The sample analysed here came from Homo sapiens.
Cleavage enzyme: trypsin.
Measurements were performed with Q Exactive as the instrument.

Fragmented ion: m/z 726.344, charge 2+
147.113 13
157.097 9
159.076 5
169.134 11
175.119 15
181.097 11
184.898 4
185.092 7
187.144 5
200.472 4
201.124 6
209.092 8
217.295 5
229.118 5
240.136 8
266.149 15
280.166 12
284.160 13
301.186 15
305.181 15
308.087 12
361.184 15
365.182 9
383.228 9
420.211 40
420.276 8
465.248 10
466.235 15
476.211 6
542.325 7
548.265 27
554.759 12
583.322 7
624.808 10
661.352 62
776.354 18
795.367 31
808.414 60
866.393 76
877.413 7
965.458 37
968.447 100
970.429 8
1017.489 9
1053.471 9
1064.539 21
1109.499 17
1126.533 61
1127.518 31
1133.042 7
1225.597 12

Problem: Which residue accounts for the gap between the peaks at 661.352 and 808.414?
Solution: Between the peaks lies a gap of 147.062, matching phenylalanine (F), for which the residue mass is 147.068.

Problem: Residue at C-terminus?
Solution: Lysine, K.

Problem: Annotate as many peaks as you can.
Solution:
- 147.113: y1
- 157.097: internal VG
- 159.076: internal GT
- 209.092: b2-H2O
- 305.181: y3
- 365.182: b4-H2O
- 420.211: y4
- 466.235: b5-H2O
- 476.211: y8-NH3++
- 548.265: y5
- 554.759: y10-H2O++
- 661.352: y6
- 808.414: y7
- 968.447: y8
- 1109.499: y10-NH3
- 1126.533: y10
- 1225.597: y11

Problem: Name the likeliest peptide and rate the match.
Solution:
  EPVGTC(+57.02)FLQDGTK	99%